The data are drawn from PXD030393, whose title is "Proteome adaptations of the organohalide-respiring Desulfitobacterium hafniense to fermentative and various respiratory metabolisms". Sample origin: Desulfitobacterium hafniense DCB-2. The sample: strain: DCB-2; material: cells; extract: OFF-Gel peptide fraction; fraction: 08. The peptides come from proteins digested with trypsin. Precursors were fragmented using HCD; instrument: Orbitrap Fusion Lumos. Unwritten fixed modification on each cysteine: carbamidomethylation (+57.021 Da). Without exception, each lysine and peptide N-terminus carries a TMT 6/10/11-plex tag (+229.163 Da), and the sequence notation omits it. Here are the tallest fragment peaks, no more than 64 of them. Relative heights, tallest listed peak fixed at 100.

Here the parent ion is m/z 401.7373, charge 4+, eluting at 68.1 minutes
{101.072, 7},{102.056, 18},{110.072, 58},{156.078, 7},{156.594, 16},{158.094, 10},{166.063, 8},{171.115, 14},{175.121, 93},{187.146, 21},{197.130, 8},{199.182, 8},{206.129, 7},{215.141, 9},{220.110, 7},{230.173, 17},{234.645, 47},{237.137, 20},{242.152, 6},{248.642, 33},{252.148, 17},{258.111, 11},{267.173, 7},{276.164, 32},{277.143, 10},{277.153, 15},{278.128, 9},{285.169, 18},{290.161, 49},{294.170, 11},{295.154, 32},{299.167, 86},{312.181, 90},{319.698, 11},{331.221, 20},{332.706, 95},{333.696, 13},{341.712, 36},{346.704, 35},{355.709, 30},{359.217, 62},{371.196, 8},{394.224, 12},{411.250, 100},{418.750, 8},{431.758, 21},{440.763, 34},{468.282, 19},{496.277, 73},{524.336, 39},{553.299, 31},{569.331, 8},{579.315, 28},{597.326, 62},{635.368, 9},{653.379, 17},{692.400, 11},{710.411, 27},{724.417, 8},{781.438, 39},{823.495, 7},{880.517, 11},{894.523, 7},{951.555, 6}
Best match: EHTLLGAEIVHR - confident, 99%
Chemical formula: C68[13C]4H119N20[15N]O20; Calculated monoisotopic mass: 1602.9045 Da; Mass error: +9.7 ppm; Matched intensity: 77%; Backbone bonds with an ion: 11 of 11
Peak annotations:
102.056	immonium E
110.072	immonium H
156.594	y(2)²⁺
158.094	y(1)-NH3
171.115	internal LG
175.121	y(1)
187.146	internal TL-CO
197.130	internal TL-H2O
206.129	y(3)²⁺
215.141	internal TL
230.173	tag ion
237.137	internal VH
242.152	internal LGA
248.642	b(2)²⁺
258.111	internal GAE
290.161	b(3)-H2O²⁺
294.170	y(2)-H2O
295.154	y(2)-NH3
299.167	b(3)²⁺
312.181	y(2)
331.221	a(1)
346.704	b(4)-H2O²⁺
355.709	b(4)²⁺
359.217	b(1)
371.196	internal LGAE
394.224	y(3)-NH3
411.250	y(3)
431.758	b(6)-H2O²⁺
440.763	b(6)²⁺
468.282	a(2)
496.277	b(2)
524.336	y(4)
569.331	a(3)
579.315	b(3)-H2O
597.326	b(3)
635.368	y(5)-H2O
653.379	y(5)
692.400	b(4)-H2O
710.411	b(4)
724.417	y(6)
781.438	y(7)
823.495	b(5)
880.517	b(6)
894.523	y(8)
951.555	b(7)